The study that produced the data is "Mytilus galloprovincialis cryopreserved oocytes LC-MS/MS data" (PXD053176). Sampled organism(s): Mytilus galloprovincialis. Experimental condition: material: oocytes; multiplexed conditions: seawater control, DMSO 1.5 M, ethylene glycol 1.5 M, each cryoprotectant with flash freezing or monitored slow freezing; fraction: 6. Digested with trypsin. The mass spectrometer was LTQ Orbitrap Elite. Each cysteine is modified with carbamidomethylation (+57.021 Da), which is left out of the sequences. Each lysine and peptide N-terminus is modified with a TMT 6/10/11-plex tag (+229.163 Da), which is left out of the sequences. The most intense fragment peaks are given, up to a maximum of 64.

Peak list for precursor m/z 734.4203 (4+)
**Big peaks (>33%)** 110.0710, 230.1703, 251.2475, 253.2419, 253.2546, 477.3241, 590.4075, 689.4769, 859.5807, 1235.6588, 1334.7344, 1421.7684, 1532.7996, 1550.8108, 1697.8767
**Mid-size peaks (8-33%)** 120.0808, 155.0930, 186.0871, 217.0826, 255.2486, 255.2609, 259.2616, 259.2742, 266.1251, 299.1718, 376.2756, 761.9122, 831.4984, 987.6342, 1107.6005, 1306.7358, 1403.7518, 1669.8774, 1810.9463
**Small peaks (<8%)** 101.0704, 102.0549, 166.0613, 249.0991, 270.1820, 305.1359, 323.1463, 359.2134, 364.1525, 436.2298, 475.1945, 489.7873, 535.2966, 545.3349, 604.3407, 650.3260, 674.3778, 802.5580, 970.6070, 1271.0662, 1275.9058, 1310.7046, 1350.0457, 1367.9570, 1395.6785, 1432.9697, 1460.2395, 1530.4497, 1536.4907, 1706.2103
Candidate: EKDFEQVSEFIHQGLVITK
Confidence: 0.99
Other contenders: none
PTMs: only the fixed ones
Elemental formula: C126[13C]12H219N28[15N]3O38
Error: +1.7 ppm
Cleavages seen: 17 of 18
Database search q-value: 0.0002
Ion assignments: Q immonium = 101.0704; E immonium = 102.0549; H immonium = 110.0710; F immonium = 120.0808; int(QG) = 186.0871; int(SE) = 217.0826; cleaved tag = 230.1703; int(HQ) = 266.1251; int(GLV) = 270.1820; int(QGL) = 299.1718; int(HQG) = 323.1463; b1 = 359.2134; int(SEF) = 364.1525; y1 = 376.2756; int(IHQG) = 436.2298; y2 = 477.3241; b4++ = 489.7873; y3 = 590.4075; y4 = 689.4769; y5 = 802.5580; b3 = 831.4984; y6 = 859.5807; y7-NH3 = 970.6070; y7 = 987.6342; b5 = 1107.6005; b6 = 1235.6588; a7 = 1306.7358; b7 = 1334.7344; b8-H2O = 1403.7518; b8 = 1421.7684; b9-H2O = 1532.7996; b9 = 1550.8108; a10 = 1669.8774; b10 = 1697.8767; b11 = 1810.9463